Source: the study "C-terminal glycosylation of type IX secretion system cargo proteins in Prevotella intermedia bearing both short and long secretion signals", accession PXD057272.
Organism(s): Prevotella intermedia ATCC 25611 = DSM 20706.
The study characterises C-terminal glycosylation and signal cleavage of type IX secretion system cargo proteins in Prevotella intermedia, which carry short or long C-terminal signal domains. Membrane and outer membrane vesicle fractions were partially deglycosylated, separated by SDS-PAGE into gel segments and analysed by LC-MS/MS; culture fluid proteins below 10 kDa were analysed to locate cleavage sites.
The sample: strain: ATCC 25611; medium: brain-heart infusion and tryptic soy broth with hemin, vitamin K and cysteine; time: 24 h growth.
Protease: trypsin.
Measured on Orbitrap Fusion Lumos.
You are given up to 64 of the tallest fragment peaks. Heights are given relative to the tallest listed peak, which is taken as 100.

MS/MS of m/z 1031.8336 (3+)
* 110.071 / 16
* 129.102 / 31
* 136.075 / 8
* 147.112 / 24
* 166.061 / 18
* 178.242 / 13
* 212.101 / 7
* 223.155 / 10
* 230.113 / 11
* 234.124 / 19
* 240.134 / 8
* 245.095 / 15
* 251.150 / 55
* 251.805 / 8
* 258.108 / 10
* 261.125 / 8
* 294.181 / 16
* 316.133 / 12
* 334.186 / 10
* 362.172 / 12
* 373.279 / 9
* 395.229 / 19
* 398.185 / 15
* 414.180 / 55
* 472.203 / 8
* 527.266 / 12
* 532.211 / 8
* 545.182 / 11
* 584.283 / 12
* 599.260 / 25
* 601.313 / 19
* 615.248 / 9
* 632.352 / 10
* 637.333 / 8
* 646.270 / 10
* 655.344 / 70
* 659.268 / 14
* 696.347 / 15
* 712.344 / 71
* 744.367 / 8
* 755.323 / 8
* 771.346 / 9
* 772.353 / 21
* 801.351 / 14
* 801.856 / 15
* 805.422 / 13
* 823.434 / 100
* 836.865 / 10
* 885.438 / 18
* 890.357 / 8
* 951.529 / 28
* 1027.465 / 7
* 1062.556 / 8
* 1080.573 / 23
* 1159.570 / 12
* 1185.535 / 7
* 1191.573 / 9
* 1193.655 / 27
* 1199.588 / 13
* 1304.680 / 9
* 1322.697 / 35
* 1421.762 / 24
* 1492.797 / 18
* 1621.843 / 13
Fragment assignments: 147.112 y1; 294.181 y2; 395.229 y3; 655.344 y5; 823.434 y7; 951.529 y8; 1080.573 y9; 1193.655 y10; 1322.697 y11; 1421.762 y12; 1492.797 y13; 1621.843 y14; 1191.573 y21(2+); 251.150 b2; 414.180 b3; 527.266 b4; 584.283 b5; 712.344 b6; 1027.465 b9; 801.351 b14(2+); 836.865 b15(2+); 129.102 y1-H2O; 637.333 y5-H2O; 805.422 y7-H2O; 1062.556 y9-H2O; 1304.680 y11-H2O; 223.155 a2; 212.101 int(TQ-H2O); 230.113 int(TQ); 245.095 int(PM[Oxidation]); 258.108 int(QE); 261.125 int(PY); 316.133 int(PM[Oxidation]A); 362.172 int(PYT); 110.071 H immonium; 136.075 Y immonium; 801.856 b14(2+) isotope
Top candidate: IHM[Dioxidation]LGQPM[Oxidation]ASETQEAVELEKPAPYTFK, 0.85
Modified residues: dioxidation on M3 and oxidation on M8 | Molecular formula: C136H213N33O45S2 | Calculated monoisotopic mass: 3092.4835 Da | Bonds covered: 18 of 26